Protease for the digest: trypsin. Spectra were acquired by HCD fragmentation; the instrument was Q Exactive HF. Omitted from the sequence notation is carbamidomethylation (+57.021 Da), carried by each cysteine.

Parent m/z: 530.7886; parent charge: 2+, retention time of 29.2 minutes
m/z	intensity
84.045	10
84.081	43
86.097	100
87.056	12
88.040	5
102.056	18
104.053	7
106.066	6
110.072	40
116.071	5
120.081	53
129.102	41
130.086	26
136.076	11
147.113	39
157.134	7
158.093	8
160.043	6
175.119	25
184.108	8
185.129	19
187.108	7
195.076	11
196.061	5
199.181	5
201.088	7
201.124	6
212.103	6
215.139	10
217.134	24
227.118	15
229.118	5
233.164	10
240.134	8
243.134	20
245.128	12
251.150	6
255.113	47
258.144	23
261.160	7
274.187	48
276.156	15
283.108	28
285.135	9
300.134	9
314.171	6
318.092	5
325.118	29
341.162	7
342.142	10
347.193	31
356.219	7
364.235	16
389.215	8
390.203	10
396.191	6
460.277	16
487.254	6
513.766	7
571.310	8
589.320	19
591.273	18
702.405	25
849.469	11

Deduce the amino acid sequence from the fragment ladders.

Since the precursor at m/z 530.7886 has charge 2+, its neutral mass is 1059.563 Da.

The y-ion series, read from the C-terminus, with a start of 19.018 (water plus a proton):
y1 147.113: +128.095 = K
y2 276.156: +129.043 = E
y3 347.193: +71.037 = A
y4 460.277: +113.084 = L/I
y5 589.320: +129.043 = E
y6 702.405: +113.085 = L/I
y7 849.469: +147.064 = F
Step from the final y ion to the whole peptide (MH+): 211.10 = possibly N + P

Sequence with mass gaps: [211.10]FLELAEK. L = Leu or Ile.

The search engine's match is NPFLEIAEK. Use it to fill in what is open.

- NP: calculated 211.096, observed 211.10
The peptide's calculated mass is 1059.560 Da.

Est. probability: 0.99
Labelled peaks: immonium E-H2O = 84.045, immonium K-NH3 = 84.081, immonium L/I = 86.097, a1 = 87.056, immonium E = 102.056, immonium F = 120.081, y1-H2O = 129.102, y1-NH3 = 130.086, y1 = 147.113, a2 = 184.108, b2-NH3 = 195.076, b2 = 212.103, y2-H2O = 258.144, y2 = 276.156, int. EIA = 314.171, b3-H2O = 341.162, b3-NH3 = 342.142, y3 = 347.193, int. LEI = 356.219, int. FLE = 390.203, y4 = 460.277, int. PFLE = 487.254, y5-H2O = 571.310, y5 = 589.320, y6 = 702.405, y7 = 849.469